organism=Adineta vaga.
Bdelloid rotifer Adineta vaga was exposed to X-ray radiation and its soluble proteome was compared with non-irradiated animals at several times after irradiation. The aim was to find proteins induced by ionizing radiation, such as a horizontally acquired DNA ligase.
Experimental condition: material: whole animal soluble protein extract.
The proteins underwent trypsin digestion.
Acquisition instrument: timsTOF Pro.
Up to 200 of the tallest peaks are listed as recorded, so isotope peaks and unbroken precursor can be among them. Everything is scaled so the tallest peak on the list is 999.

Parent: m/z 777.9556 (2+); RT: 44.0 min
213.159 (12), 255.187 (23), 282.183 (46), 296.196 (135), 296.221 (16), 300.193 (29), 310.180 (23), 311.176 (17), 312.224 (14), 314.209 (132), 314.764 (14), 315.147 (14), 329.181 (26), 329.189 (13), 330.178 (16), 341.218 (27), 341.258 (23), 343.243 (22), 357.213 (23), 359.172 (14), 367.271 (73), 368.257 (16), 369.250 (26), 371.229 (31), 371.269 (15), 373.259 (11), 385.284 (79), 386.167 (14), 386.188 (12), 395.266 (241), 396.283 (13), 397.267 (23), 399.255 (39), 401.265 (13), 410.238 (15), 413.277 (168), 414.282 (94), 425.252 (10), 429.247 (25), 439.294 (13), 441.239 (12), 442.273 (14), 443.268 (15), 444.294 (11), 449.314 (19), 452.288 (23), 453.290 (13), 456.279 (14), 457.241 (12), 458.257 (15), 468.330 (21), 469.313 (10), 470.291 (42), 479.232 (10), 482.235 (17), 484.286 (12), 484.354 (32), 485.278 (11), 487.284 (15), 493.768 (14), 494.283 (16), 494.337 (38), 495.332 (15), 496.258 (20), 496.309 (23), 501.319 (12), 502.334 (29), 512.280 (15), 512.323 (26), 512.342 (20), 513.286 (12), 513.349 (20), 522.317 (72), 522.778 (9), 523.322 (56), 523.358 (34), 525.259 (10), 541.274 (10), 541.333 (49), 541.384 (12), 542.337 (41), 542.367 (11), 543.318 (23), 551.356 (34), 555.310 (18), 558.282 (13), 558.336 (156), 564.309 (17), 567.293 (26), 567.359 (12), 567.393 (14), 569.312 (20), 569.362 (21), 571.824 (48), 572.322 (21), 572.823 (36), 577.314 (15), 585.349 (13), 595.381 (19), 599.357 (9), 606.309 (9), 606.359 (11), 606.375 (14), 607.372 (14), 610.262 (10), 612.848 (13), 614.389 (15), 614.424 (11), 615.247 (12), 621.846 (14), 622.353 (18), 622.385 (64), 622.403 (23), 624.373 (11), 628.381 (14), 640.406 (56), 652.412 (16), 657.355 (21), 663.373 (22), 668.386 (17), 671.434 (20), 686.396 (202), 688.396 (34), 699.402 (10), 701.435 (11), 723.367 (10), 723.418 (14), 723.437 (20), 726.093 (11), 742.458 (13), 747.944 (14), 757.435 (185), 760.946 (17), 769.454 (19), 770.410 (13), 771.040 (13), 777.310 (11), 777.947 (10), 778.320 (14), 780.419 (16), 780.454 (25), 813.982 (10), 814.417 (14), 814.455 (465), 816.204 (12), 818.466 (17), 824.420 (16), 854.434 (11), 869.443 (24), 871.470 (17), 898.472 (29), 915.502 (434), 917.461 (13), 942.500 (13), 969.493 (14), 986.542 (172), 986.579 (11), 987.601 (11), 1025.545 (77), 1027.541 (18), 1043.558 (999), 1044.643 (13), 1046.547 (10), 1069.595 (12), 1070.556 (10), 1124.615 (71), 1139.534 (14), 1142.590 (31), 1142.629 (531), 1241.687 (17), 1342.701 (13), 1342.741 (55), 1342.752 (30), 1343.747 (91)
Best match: LVTVVGATGAQGGAVVR
ID confidence: 99%
Other candidates: none found
Explained intensity: 66%
Backbone bonds with an ion: 13 of 16
Labelled peaks: 213.159 b2 | 282.183 VTV-H2O internal | 296.196 b3-H2O | 300.193 VTV internal | 314.209 b3 | 329.181 VGAT internal | 357.213 TVVG internal | 373.259 y3 | 385.284 a4 | 395.266 b4-H2O | 413.277 b4 | 414.282 b4 isotope | 444.294 y4 | 458.257 y10(2+) | 484.286 y5-NH3 | 484.354 a5 | 493.768 y11(2+) | 494.337 b5-H2O | 501.319 y5 | 512.342 b5 | 551.356 b6-H2O | 558.336 y6 | 569.362 b6 | 571.824 y13(2+) | 572.322 y13(2+) isotope | 612.848 y14-NH3(2+) | 622.385 b7-H2O | 640.406 b7 | 686.396 y7 | 723.437 b8-H2O | 757.435 y8 | 780.454 b9-H2O | 814.455 y9 | 898.472 y10-NH3 | 915.502 y10 | 986.542 y11 | 1025.545 y12-H2O | 1043.558 y12 | 1124.615 y13-H2O | 1142.629 y13 | 1241.687 y14 | 1342.741 y15